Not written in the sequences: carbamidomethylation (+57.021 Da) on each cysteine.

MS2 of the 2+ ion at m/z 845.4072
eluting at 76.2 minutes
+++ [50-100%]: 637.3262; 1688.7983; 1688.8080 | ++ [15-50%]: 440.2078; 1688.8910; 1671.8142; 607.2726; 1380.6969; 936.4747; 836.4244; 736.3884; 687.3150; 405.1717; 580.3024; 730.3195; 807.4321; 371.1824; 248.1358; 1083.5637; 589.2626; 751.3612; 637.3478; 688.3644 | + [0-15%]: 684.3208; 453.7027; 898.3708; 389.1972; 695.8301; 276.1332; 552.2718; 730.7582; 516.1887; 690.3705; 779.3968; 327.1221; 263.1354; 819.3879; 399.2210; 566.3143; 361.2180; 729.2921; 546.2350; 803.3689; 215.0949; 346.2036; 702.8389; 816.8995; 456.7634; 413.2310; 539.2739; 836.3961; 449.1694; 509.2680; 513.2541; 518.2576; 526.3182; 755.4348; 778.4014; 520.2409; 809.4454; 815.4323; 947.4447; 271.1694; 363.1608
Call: TSLSSMFEAVGAYAAGK
Estimated confidence: 99%
Formula: C74H116N18O25S | Theoretical neutral mass: 1688.8080 Da | Cleavages seen: 10 of 16 | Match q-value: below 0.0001 | Stretches of unproven order: T1-S2, L3-S4, S5-M6, A14-K17
Annotated peaks: 346.2036 = y4; 509.2680 = y5; 580.3024 = y6; 637.3262 = y7; 736.3884 = y8; 807.4321 = y9; 936.4747 = y10; 1083.5637 = y11; 751.3612 = y15++; 389.1972 = b4; 607.2726 = b6; 371.1824 = b4-H2O; 589.2626 = b6-H2O; 836.3961 = p-H2O++; 363.1608 = internal-GAYA

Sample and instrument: Digestion enzyme: trypsin.